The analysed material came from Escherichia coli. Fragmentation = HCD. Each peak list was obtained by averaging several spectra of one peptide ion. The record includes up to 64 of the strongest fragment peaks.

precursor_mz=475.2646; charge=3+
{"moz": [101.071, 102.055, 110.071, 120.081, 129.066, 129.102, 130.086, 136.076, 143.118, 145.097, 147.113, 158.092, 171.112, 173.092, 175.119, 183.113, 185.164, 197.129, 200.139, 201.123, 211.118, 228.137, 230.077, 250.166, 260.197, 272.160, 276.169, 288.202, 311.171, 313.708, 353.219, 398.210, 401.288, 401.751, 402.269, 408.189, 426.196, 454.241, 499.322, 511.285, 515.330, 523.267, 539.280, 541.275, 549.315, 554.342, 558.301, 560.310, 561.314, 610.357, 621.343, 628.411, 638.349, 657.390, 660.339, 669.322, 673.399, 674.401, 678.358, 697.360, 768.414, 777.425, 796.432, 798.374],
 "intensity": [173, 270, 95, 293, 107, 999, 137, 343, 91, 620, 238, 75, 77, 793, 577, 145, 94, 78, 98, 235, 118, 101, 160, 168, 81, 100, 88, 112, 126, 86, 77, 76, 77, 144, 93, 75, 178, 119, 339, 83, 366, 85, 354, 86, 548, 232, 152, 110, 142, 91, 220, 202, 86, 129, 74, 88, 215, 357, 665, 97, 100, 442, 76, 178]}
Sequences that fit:
1) E[Glu->pyro-Glu]AKDLVESAPAALK	0.99
Modified residues: cyclisation to pyroglutamate on E1
Chemical formula: C63H106N16O21
Monoisotopic mass: 1422.7718 Da
Share of listed intensity explained: 27%
Bonds covered: 9 of 13
Source protein: Large ribosomal subunit protein bL12 (rplL, P0A7K2)
Residues: 83-96
Residues whose order the peaks leave open: E1-K3, S8-A9
Labelled peaks: imm. E at 102.055, y(1)-H2O at 129.102, y(1)-NH3 at 130.086, y(1) at 147.113, y(5) 2+ at 250.166, y(2) at 260.197, b(3) at 311.171, y(4) at 402.269, b(4)-H2O at 408.189, b(4) at 426.196, y(5) at 499.322, a(5) at 511.285, b(5) at 539.280, a(6) at 610.357, b(6) at 638.349, y(7) at 657.390, y(8)-H2O at 768.414